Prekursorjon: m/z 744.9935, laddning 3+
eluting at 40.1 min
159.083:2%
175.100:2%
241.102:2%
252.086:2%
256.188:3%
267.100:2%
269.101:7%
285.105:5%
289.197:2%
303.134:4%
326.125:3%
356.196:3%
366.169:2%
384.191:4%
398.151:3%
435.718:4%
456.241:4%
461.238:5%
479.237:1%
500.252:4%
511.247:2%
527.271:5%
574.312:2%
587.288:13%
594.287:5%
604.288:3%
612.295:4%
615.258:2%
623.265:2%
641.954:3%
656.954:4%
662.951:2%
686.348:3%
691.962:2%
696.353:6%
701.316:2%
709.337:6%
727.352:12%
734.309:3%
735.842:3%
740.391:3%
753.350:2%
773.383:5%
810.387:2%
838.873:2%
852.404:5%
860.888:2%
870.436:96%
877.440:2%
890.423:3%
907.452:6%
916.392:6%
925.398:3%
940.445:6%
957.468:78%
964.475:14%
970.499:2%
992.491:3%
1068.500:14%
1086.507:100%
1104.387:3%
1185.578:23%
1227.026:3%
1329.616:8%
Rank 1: ESEEDRSAGSVESPSVSSTHR
P(correct): 0.90
Modified residues: none; Calculated monoisotopic mass: 2231.9891 Da; Precursor mass error: -13.6 ppm; Intensity explained: 67%; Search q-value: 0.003; Protein: Insulin-like growth factor-binding protein 3 (IGFBP3, P17936); Position in protein: 139-159; Organism: Homo sapiens; Specificity: one end was not made by the enzyme
Annotation: 500.252 [y4], 587.288 [y5], 686.348 [y6], 773.383 [y7], 870.436 [y8], 435.718 [y8(2+)], 957.468 [y9], 479.237 [y9(2+)], 1086.507 [y10], 1185.578 [y11], 1329.616 [y13], 940.445 [y9-17], 1068.500 [y10-18], 735.842 [y15-17(2+)]

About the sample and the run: Derived from Homo sapiens. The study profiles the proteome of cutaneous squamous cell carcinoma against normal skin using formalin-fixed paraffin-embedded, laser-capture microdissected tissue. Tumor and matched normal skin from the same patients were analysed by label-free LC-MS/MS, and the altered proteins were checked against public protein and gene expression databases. The sample: material: skin tissue, formalin-fixed paraffin-embedded, laser-capture microdissected; clinical group: cutaneous squamous cell carcinoma tumor. The proteins had been digested by trypsin. Data were collected on LTQ Orbitrap.